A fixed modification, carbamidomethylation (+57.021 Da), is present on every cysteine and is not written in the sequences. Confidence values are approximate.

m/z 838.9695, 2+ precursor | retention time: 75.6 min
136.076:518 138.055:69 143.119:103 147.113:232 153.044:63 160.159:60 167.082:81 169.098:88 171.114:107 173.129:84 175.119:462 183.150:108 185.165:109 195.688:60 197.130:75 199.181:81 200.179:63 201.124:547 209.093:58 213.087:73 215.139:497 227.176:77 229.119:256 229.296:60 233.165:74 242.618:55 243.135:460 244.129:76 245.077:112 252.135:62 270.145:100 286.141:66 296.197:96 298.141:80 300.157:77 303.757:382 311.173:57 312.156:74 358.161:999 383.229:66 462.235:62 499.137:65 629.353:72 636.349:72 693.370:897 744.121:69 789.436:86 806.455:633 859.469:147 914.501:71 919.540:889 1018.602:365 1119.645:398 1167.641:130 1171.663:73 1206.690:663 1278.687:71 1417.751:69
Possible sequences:
1. IEDLSTVLLGNSFLR: 0.99
Elemental formula: C75H125N19O24 | Calculated monoisotopic mass: 1675.9145 Da | Matched intensity: 63% | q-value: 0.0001 | From protein: von Willebrand factor (VWF, A0A9L0R734) | Protein positions: 1970-1984 | Species: Equus caballus | Measured neutral mass: 1675.924 Da | Order not shown by the fragments: I1-E2, S5-T6, N11-L14
Matched peaks:
136.076 518 unassigned
138.055 69 unassigned
143.119 103 int. LG-CO
147.113 232 unassigned
153.044 63 unassigned
160.159 60 unassigned
167.082 81 unassigned
169.098 88 unassigned
171.114 107 int. LG
173.129 84 int. LS-CO
175.119 462 y(1)
183.150 108 unassigned
185.165 109 unassigned
195.688 60 unassigned
197.130 75 unassigned
199.181 81 int. LL-CO
200.179 63 unassigned
201.124 547 int. LS
209.093 58 unassigned
213.087 73 unassigned
215.139 497 a(2)
227.176 77 int. LL
229.119 256 int. DL
229.296 60 unassigned
233.165 74 unassigned
242.618 55 unassigned
243.135 460 b(2)
244.129 76 unassigned
245.077 112 int. ED
252.135 62 unassigned
270.145 100 unassigned
286.141 66 unassigned
296.197 96 unassigned
298.141 80 unassigned
300.157 77 unassigned
303.757 382 unassigned
311.173 57 unassigned
312.156 74 unassigned
358.161 999 b(3)
383.229 66 unassigned
462.235 62 int. NSFL
499.137 65 unassigned
629.353 72 unassigned
636.349 72 y(5)
693.370 897 y(6)
744.121 69 unassigned
789.436 86 unassigned
806.455 633 y(7)
859.469 147 unassigned
914.501 71 unassigned
919.540 889 y(8)
1018.602 365 y(9)
1119.645 398 unassigned
1167.641 130 unassigned
1171.663 73 unassigned
1206.690 663 y(11)
1278.687 71 unassigned
1417.751 69 unassigned

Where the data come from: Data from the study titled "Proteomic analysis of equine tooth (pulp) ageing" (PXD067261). The sample was taken from Equus caballus. The sample: material: dental pulp of cheek tooth; extract: guanidine hydrochloride extract. Proteolysis: trypsin. MS/MS acquired on Q Exactive HF.